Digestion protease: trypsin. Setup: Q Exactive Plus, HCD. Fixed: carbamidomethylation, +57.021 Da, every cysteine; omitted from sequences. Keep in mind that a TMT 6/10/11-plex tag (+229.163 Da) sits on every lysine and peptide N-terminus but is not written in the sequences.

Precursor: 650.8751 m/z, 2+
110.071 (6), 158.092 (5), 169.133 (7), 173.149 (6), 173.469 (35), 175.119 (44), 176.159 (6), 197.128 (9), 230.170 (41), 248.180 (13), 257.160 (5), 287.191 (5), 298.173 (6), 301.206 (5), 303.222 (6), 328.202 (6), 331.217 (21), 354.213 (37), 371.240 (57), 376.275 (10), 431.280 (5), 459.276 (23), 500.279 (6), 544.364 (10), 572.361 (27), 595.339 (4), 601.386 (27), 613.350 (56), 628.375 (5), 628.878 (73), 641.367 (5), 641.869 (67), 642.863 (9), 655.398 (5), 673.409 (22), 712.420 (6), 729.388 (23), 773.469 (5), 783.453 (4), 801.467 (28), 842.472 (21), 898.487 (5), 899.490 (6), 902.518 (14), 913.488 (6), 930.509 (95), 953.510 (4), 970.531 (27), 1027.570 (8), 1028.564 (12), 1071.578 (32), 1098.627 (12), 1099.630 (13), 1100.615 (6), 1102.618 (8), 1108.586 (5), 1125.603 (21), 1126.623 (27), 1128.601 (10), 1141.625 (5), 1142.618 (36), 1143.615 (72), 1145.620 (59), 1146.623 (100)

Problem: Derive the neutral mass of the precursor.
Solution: 1299.736 Da, the result of (m/z minus 1.00728) times 2.

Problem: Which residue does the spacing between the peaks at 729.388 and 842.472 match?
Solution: Measured gap 113.084 versus residue mass 113.084: a match to leucine or isoleucine (L/I).

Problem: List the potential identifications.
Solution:
#1 TQITQEPVR	0.99

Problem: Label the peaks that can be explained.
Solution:
ion	m/z
y1	175.119
y3	371.240
y4	500.279
y6	729.388
y7	842.472
y8	970.531
b1	331.217
b2	459.276
b3	572.361
b4	673.409
b5	801.467
b6	930.509
b7	1027.570
b8	1126.623
y1-NH3	158.092
y2-NH3	257.160
y3-NH3	354.213
y8-NH3	953.510
b4-H2O	655.398
b5-H2O	783.453
b6-NH3	913.488
a1	303.222
a2	431.280
a3	544.364
a5	773.469
a6	902.518
a8	1098.627
prec-H2O++	641.869
internal-PV-CO	169.133
internal-PV	197.128
whole tag	230.170
a8 13C	1099.630

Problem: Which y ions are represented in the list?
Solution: y1, y3, y4, y6, y7 and y8.

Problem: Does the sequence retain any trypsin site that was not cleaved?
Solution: No site was missed.

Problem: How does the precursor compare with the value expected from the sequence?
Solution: Compared with the calculated m/z (650.8748), the error amounts to +0.5 ppm.

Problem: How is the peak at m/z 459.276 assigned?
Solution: That peak, m/z 459.276, is b2: the first 2 residues (TQ), charge 1+.